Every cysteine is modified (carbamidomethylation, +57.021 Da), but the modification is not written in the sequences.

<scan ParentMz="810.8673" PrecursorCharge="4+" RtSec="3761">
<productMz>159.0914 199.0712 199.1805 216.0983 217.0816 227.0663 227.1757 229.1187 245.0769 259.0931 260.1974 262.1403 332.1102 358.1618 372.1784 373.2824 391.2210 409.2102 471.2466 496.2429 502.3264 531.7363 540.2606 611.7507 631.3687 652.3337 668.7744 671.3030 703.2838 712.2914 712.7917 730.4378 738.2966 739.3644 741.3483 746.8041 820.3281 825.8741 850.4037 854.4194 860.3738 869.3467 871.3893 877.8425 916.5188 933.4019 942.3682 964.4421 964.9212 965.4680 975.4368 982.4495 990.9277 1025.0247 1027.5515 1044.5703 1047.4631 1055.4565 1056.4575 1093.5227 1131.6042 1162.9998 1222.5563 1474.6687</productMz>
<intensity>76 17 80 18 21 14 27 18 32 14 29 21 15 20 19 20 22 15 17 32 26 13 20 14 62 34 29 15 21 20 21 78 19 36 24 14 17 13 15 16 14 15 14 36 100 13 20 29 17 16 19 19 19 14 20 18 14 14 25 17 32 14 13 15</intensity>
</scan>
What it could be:
#1 IIPHRPDNEESCNSSEDESQWVEELIK, strong, 90%
Modifications: only the fixed ones; Monoisotopic mass: 3239.4677 Da; Precursor mass error: -8.5 ppm; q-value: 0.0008; Source protein: Autotaxin (ENPP2, A0A6J2B3C0)
Labelled peaks: 916.5188: y7+, 199.1805: a2+, 730.4378: y6+, 159.0914: immonium W, 631.3687: y5+, 245.0769: internal-ED, 1131.6042: y9+, 260.1974: y2+, 227.1757: b2+, 502.3264: y4+, 391.2210: internal-PHR, 217.0816: internal-ES, 373.2824: y3+, 358.1618: internal-VEE, 1027.5515: y8-NH3+, 372.1784: internal-EEL, 990.9277: b17++, 229.1187: internal-VE, 216.0983: internal-SQ, 1044.5703: y8+, 199.0712: internal-ES-H2O, 471.2466: internal-VEEL, 332.1102: internal-SED, 1162.9998: b20++, 860.3738: b15-NH3++, 1055.4565: b18++, 227.0663: internal-ED-H2O, 259.0931: internal-EE, 933.4019: b16++

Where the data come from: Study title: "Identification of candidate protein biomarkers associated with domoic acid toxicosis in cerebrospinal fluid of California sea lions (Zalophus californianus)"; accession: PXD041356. Sample from Zalophus californianus. Sample conditions: material: cerebrospinal fluid; setting: stranded animals in rehabilitation, collected post-mortem. Digestion enzyme: trypsin. Analysis was carried out on Orbitrap Fusion Lumos.